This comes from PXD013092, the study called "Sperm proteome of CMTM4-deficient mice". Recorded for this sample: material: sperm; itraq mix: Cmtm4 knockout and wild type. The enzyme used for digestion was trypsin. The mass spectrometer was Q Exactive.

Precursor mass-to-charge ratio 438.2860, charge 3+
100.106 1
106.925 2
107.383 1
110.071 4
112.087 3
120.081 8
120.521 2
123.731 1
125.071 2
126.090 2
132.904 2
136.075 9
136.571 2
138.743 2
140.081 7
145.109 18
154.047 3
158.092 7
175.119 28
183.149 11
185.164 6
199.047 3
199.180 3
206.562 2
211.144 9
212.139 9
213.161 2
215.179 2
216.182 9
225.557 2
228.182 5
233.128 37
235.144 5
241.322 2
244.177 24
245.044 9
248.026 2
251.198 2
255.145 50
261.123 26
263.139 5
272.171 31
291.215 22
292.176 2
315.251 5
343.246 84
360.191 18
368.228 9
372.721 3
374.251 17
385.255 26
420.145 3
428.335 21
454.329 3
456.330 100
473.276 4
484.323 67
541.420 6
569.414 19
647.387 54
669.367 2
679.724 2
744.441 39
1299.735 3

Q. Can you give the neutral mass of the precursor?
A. The m/z less the proton mass (1.00728), all multiplied by 3, is 1311.836 Da.

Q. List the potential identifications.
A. (itraq4)-VVLIPYVLPR (prob. 99%)

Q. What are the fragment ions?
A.
  112.087 immonium R-NH3
  136.075 immonium Y
  145.109 whole tag
  158.092 y1-NH3
  175.119 y1
  183.149 int. IP-CO
  185.164 int. VL-CO
  211.144 int. IP
  213.161 int. VL
  216.182 a1
  233.128 int. PY-CO
  235.144 int. YV-CO
  244.177 b1
  255.145 y2-NH3
  261.123 int. PY
  263.139 int. YV
  272.171 y2
  315.251 a2
  343.246 b2
  360.191 int. PYV
  368.228 y3-NH3
  372.721 y6++
  385.255 y3
  428.335 a3
  456.330 b3
  473.276 int. IPYV
  484.323 y4
  541.420 a4
  569.414 b4
  647.387 y5
  744.441 y6

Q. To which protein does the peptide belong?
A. Acetoacetyl-CoA synthetase (Aacs, Q9D2R0), residues 236 to 245.

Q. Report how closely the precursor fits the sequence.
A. Calculated m/z: 438.2873; error: -2.9 ppm.

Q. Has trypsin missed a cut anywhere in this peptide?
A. No site was missed.